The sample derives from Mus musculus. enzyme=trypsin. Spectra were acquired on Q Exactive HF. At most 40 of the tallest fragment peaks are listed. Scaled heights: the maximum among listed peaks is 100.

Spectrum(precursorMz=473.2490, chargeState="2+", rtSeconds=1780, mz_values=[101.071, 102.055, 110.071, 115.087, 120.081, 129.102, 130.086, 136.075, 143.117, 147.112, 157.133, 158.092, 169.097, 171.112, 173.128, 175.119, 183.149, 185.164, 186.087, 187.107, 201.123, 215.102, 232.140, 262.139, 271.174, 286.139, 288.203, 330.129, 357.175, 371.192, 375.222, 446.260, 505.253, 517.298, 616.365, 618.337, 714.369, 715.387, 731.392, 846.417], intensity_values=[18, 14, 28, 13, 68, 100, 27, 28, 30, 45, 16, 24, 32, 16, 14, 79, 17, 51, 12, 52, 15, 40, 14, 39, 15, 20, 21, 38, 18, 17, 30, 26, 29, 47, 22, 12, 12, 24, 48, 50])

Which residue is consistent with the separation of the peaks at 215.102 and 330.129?
For a gap of 115.027, the match is aspartate (D), with residue mass 115.027.

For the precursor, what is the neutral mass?
The expression (m/z − 1.00728) × 2 evaluates to 944.483 Da.

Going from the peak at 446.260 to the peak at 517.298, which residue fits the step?
Between the peaks lies a gap of 71.038, matching alanine (A), for which the residue mass is 71.037.

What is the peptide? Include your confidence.
  VDDVAALDK (confidence 99%)

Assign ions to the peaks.
129.102 (y1-H2O), 130.086 (y1-NH3), 147.112 (y1), 187.107 (a2), 215.102 (b2), 262.139 (y2), 286.139 (int. DVA), 330.129 (b3), 357.175 (int. DVAA), 371.192 (int. AALD), 375.222 (y3), 446.260 (y4), 517.298 (y5), 616.365 (y6), 714.369 (y7-NH3), 731.392 (y7), 846.417 (y8)